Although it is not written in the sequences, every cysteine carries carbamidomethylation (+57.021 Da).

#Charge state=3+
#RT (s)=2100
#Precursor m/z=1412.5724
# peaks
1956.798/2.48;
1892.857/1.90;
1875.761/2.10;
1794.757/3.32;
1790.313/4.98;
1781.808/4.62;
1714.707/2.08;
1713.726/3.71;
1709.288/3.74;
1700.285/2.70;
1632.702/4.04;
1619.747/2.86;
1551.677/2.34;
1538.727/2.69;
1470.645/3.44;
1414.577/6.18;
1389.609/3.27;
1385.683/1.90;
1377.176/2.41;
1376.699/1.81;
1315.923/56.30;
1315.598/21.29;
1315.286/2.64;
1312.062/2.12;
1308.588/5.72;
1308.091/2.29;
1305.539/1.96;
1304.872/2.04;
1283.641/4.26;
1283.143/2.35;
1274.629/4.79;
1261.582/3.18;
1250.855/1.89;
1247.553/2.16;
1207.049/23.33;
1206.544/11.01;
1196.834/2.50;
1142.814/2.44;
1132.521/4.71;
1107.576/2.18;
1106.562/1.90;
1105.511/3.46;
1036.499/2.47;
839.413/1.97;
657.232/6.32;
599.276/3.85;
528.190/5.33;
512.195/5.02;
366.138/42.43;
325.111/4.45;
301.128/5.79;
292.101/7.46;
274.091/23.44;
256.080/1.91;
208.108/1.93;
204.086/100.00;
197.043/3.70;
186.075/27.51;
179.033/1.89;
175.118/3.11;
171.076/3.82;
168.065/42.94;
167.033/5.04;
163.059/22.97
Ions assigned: y1 +R (175.118), y5 (599.276), y10 (1132.521), y11 +D (1247.553), b2 +YH (301.128), HexNAc-2H2O oxonium (168.065), HexNAc-H2O oxonium (186.075), HexNAc oxonium (204.086), HexHexNAc oxonium (366.138), Hex2HexNAc oxonium (528.190), Y1++ (1206.544), Y2++ (1308.091), Y1++ M+1 (1207.049), Y2++ M+1 (1308.588)
Call: YHYNGTLLDGTLFDSSYSR with an N-glycan of about 2027 Da, composition not settled
Confidence in the match: 90%
Alternative assignments: nothing close
Neutral mass: 4234.695 Da

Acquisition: Proteolysis: trypsin. Fragmentation: HCD.